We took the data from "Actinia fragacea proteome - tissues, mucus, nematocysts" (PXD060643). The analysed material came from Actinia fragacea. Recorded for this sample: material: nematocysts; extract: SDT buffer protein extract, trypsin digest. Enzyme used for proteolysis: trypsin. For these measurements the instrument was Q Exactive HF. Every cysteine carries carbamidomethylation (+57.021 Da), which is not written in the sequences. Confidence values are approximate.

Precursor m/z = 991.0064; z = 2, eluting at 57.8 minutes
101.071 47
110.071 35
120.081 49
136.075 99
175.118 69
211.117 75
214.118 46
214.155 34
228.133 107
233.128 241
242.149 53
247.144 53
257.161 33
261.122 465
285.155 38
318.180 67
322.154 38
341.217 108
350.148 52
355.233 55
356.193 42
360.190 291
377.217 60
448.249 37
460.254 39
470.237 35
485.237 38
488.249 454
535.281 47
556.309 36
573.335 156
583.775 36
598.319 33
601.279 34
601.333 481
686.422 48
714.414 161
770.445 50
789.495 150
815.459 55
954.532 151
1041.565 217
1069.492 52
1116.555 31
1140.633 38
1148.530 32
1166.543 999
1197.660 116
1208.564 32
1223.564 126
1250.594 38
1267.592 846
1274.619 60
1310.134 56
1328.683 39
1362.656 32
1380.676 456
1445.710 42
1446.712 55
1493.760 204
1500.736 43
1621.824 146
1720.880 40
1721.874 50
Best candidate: PYVQLITPSCSSISSVSR - 99%
Modifications: only the fixed ones | Calculated mass: 1979.9986 Da | Precursor mass error: -0.2 ppm | Matched intensity: 76% | Backbone bonds with an ion: 10 of 17 | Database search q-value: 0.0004 | Protein match: Adapter molecule crk-like (LOC116308625, A0A6P8J5I7) | Location: 154-171 | Neutral mass: 1979.998 Da
Assignments:
101.071  Q immonium
136.075  Y immonium
175.118  y1
214.155  int QL-CO
228.133  int VQ
233.128  a2
242.149  int QL
261.122  b2
341.217  int VQL
355.233  int QLI
360.190  b3
448.249  y4
460.254  a4
470.237  b4-H2O
488.249  b4
535.281  y5
573.335  a5
583.775  y11²⁺
601.333  b5
686.422  a6
714.414  b6
815.459  b7
1069.492  y10
1148.530  y11-H2O
1166.543  y11
1267.592  y12
1362.656  y13-H2O
1380.676  y13
1446.712  b13
1493.760  y14
1621.824  y15
1720.880  y16
1721.874  y16 iso1